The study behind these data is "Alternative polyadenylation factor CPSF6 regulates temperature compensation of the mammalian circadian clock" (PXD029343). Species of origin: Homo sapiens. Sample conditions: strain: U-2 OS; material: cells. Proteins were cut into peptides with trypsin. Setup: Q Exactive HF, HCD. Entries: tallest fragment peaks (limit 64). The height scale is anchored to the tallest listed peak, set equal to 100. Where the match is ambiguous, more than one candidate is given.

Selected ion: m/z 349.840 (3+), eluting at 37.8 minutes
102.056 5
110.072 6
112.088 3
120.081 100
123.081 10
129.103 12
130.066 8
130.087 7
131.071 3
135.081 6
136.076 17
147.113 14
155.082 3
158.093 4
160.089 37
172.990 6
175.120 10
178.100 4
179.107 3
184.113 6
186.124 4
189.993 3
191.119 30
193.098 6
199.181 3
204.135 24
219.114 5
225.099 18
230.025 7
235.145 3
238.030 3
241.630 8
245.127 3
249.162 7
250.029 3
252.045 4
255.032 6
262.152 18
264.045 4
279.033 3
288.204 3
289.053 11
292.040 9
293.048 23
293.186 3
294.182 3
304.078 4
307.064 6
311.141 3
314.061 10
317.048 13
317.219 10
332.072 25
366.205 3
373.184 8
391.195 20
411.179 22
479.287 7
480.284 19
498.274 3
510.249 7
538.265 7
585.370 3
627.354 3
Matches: {"SHWVFESR": "firm"}
Precursor neutral mass: 1046.498 Da
Fragment matches: 175.12: y1 | 262.15: y2 | 391.20: y3 | 538.27: y4 | 225.10: b2 | 411.18: b3 | 510.25: b4 | 158.09: y1-NH3 | 245.13: y2-NH3 | 373.18: y3-H2O | 102.06: imm(E) | 110.07: imm(H) | 112.09: imm(R-NH3) | 120.08: imm(F)